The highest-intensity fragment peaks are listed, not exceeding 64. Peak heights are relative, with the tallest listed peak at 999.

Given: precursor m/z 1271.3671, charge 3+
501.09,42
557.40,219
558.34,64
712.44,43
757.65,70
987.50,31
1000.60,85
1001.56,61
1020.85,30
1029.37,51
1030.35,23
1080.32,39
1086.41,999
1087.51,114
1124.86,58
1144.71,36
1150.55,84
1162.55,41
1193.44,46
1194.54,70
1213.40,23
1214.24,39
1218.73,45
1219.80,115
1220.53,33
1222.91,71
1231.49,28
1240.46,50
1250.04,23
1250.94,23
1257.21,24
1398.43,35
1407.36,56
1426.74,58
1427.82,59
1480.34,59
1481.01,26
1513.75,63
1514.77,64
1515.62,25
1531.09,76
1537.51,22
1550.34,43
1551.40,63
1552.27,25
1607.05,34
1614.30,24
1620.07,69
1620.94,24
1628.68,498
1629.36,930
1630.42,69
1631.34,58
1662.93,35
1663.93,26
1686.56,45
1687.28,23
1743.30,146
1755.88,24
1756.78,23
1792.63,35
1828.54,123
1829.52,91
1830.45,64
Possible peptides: {"[TMT6plex]-VIDPVTGK[TMT6plex]PC[Nethylmaleimide]AGTAYLESPLSEPREELK[TMT6plex]": "60%"}
Interpreted peaks: 1000.60 y6; 1426.74 y10; 1513.75 y11; 1755.88 y13; 1628.68 y25²⁺; 1086.41 y25³⁺; 557.40 b3; 1150.55 b17²⁺; 558.34 b3 M+1; 1001.56 y6 M+1; 1427.82 y10 M+1; 1514.77 y11 M+1; 1756.78 y13 M+1

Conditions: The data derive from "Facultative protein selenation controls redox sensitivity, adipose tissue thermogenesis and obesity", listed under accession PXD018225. organism=Mus musculus. The protease used was trypsin. Instrument and fragmentation method: LTQ Orbitrap Velos, CID. Fragments were measured at unit resolution, so match them within 0.5 m/z.